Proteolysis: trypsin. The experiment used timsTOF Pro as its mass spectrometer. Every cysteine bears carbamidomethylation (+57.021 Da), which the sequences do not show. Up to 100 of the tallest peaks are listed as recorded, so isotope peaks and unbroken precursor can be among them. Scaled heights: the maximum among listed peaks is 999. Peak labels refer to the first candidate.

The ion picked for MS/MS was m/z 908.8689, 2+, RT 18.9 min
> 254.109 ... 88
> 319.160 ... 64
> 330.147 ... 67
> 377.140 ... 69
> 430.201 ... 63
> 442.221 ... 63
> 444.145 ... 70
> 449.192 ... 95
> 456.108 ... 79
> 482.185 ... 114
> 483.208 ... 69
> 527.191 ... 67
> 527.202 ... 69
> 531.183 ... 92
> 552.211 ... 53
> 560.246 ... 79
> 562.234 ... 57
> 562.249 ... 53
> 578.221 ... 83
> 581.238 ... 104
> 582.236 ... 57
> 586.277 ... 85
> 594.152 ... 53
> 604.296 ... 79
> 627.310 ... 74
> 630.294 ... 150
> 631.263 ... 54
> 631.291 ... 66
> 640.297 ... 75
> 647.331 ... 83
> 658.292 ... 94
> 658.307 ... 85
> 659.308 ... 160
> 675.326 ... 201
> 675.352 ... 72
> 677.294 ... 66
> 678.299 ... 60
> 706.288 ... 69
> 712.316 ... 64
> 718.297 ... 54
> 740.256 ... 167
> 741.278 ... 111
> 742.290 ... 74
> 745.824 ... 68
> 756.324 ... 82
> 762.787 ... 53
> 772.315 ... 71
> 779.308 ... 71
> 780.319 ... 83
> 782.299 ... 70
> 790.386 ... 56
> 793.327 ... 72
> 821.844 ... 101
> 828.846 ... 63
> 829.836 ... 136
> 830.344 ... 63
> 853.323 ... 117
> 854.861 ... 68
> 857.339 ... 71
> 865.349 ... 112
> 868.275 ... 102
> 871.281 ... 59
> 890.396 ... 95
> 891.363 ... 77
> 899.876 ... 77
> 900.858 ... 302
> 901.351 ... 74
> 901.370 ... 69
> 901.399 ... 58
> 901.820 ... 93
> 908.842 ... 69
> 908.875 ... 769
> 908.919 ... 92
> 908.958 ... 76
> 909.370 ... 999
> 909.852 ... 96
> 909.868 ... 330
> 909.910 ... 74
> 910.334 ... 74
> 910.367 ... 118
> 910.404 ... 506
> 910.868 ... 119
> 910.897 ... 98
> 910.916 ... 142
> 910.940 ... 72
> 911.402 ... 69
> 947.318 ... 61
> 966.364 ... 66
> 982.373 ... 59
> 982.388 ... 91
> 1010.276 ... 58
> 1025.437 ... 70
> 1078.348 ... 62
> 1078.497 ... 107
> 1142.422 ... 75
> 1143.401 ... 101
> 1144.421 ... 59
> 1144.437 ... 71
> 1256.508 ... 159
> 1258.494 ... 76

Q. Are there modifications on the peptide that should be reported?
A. Nope.

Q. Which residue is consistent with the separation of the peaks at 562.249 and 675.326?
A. Subtraction gives 113.077, which matches the residue mass of leucine or isoleucine (L/I) (113.084).

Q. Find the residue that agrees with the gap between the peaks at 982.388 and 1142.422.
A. Gap: 160.034 | Match: cysteine (C) with carbamidomethylation | Residue mass: 160.031

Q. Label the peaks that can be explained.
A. y_3 319.160, y_5-18 562.234, b_6 562.249, a_7 647.331, b_7-17 658.307, b_7 675.326, y_6 740.256, y_13^2 779.308, y_14^2 829.836, y_14^2 M+1 830.344, parent-18^2 899.876, parent^2 908.875, parent^2 M+1 909.370, parent^2 M+2 909.868, parent^2 M+3 910.367, y_8 982.388, y_9 1142.422

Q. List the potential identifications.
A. ASTSTNICELCTCGDK
Confidence in the match: 0.99

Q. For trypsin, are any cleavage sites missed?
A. None were missed.

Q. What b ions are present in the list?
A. b6 and b7.

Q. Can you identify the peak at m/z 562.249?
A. The m/z 562.249 peak is b_6, meaning the first 6 residues (ASTSTN), charge 1+.

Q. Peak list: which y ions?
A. y3, y6, y8, y9, y13 and y14.